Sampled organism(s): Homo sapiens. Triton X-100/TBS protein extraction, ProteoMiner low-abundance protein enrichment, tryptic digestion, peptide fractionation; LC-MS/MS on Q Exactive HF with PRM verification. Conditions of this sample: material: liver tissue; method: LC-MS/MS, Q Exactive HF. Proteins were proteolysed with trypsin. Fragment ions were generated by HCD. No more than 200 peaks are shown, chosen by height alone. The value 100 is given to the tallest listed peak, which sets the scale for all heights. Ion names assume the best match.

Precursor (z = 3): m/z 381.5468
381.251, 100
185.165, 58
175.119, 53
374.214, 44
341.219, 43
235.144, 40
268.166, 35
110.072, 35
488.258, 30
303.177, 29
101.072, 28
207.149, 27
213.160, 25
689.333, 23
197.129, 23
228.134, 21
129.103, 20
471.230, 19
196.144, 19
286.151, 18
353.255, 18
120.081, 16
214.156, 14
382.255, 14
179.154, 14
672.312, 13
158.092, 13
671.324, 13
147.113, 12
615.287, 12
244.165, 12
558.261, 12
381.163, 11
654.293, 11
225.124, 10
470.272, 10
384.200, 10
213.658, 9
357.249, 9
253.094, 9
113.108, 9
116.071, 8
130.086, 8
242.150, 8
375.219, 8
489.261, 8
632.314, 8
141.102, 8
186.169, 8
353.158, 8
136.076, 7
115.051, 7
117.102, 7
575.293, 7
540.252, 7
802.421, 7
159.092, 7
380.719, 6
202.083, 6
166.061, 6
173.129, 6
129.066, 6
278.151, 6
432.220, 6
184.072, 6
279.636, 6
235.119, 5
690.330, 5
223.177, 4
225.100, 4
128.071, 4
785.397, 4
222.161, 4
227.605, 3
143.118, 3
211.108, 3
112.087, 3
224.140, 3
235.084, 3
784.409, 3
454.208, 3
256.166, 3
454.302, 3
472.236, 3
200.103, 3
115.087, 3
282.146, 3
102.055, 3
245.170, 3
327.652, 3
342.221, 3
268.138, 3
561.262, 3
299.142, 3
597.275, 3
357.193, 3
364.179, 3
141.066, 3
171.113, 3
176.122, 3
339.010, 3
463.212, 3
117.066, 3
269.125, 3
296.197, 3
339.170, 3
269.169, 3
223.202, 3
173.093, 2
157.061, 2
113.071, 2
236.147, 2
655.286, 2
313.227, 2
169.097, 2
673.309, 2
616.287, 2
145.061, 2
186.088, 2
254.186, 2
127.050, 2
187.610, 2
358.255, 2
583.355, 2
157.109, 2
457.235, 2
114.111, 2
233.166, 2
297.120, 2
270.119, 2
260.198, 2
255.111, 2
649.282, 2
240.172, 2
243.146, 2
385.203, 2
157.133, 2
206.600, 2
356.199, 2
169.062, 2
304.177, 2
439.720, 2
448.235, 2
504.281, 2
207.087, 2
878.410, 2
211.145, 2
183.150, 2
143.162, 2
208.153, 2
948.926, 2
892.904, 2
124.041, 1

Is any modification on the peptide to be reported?
Modifications to report: none.

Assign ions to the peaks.
| m/z | ion |
|---|---|
| 175.119 | y1 |
| 303.177 | y2 |
| 374.214 | y3 |
| 187.610 | y3^2+ |
| 488.258 | y4 |
| 575.293 | y5 |
| 632.314 | y6 |
| 689.333 | y7 |
| 802.421 | y8 |
| 213.160 | b2 |
| 341.219 | b3 |
| 454.302 | b4 |
| 157.109 | y1-18 |
| 158.092 | y1-17 |
| 286.151 | y2-17 |
| 357.193 | y3-17 |
| 471.230 | y4-17 |
| 558.261 | y5-17 |
| 279.636 | y5-17^2+ |
| 615.287 | y6-17 |
| 671.324 | y7-18 |
| 672.312 | y7-17 |
| 784.409 | y8-18 |
| 785.397 | y8-17 |
| 185.165 | a2 |
| 313.227 | a3 |
| 115.051 | internal GG |
| 117.066 | internal GS-28 |
| 127.050 | internal GS-18 |
| 143.118 | internal LG-28 |
| 145.061 | internal GS |
| 171.113 | internal LG |
| 184.072 | internal SN-18 |
| 186.088 | internal NA |
| 200.103 | internal AQ |
| 202.083 | internal SN |
| 214.156 | internal QL-28 |
| 228.134 | internal VQ |
| 242.150 | internal QL |
| 101.072 | imm(Q) |
| 112.087 | imm(R-17) |
| 176.122 | y1 isotope |
| 186.169 | a2 isotope |
| 342.221 | b3 isotope |
| 375.219 | y3 isotope |
| 472.236 | y4-17 isotope |
| 489.261 | y4 isotope |
| 616.287 | y6-17 isotope |
| 673.309 | y7-17 isotope |
| 690.330 | y7 isotope |

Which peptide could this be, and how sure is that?
1. IVQLGGSNAQR 99%